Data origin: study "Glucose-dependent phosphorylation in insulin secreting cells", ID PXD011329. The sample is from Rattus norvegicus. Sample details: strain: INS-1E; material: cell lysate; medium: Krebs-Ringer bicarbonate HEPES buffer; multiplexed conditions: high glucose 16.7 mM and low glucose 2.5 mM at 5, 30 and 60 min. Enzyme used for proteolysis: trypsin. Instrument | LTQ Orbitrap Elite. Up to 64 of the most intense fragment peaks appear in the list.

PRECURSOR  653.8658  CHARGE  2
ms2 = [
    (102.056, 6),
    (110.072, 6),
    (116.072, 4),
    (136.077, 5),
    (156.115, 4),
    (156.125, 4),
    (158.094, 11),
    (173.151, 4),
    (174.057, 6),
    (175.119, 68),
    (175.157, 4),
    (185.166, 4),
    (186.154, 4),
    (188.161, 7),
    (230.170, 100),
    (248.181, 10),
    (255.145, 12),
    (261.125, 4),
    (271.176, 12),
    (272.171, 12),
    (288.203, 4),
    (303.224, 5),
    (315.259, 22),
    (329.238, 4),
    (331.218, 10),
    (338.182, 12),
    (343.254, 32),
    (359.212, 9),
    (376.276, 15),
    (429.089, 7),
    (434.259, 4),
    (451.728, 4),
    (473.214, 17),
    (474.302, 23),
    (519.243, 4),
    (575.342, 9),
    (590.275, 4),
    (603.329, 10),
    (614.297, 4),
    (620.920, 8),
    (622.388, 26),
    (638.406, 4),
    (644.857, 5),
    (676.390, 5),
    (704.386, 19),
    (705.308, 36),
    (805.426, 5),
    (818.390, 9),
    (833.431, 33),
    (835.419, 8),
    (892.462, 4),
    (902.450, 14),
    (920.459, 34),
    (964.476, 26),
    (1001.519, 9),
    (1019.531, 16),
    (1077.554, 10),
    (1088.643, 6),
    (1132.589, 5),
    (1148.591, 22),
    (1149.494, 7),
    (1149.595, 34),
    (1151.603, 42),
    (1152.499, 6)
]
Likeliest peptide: (+229.16)-LMTEESVIR (confidence 99%)
Modifications: a TMT 6/10/11-plex tag on the N-terminus
Chemical formula: C53[13C]4H100N13[15N]O18S
Calculated mass: 1305.7165 Da
Backbone bonds with an ion: 7 of 8
Protein match: Ethylmalonyl-CoA decarboxylase (Echdc1, Q6AYG5)
Residues: 165-173
Observed mass: 1305.717 Da
What each peak is:
175.12 → y1
288.20 → y2
964.48 → y8
343.25 → b1
575.34 → b3
704.39 → b4
833.43 → b5
920.46 → b6
1019.53 → b7
158.09 → y1-NH3
271.18 → y2-NH3
902.45 → b6-H2O
1001.52 → b7-H2O
315.26 → a1
676.39 → a4
892.46 → a6
644.86 → parent-H2O++
102.06 → immonium E
230.17 → intact tag